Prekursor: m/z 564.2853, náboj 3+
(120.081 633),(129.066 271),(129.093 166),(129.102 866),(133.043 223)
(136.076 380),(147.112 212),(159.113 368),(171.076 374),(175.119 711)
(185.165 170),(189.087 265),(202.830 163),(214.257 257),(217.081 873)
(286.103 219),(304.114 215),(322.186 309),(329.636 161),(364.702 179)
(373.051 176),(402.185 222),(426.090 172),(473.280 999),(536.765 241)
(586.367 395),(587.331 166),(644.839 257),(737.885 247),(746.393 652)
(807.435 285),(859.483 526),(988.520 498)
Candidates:
1. TDSVDGKEIC[Carbamidomethyl]LGALGR | 99%
Modified residues: carbamidomethylation on C10
Calculated monoisotopic mass: 1689.8356 Da
Precursor error: -0.9 ppm
Protein: Aminopeptidase (ASPBRDRAFT_45582, A0A1L9UCC8)
Location: 831-846
Taxon: Aspergillus brasiliensis
Observed mass: 1689.834 Da
Residues the ladder does not order: T1-D2, G6-K7, G12-G15
Explained peaks:
| m/z | ion |
|---|---|
| 175.119 | y1 +R |
| 473.280 | y5 |
| 586.367 | y6 +L |
| 746.393 | y7 +C[Carbamidomethyl] |
| 859.483 | y8 +I |
| 988.520 | y9 +E |
| 587.331 | y11^2+ +GK |
| 644.839 | y12^2+ +D |
| 737.885 | y14^2+ +SV |
| 217.081 | b2 +TD |
| 304.114 | b3 +S |
| 286.103 | b3-H2O |
| 189.087 | a2 |
| 129.066 | int(GA) |
| 133.043 | immonium C(cam) |

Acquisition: Sample species: Aspergillus brasiliensis CBS 101740. Conditions of this sample: strain: CBS 101740; material: conidia; treatment: untreated control; dose: 0 J/cm2. Protease for the digest: trypsin. Acquisition instrument: Q Exactive HF.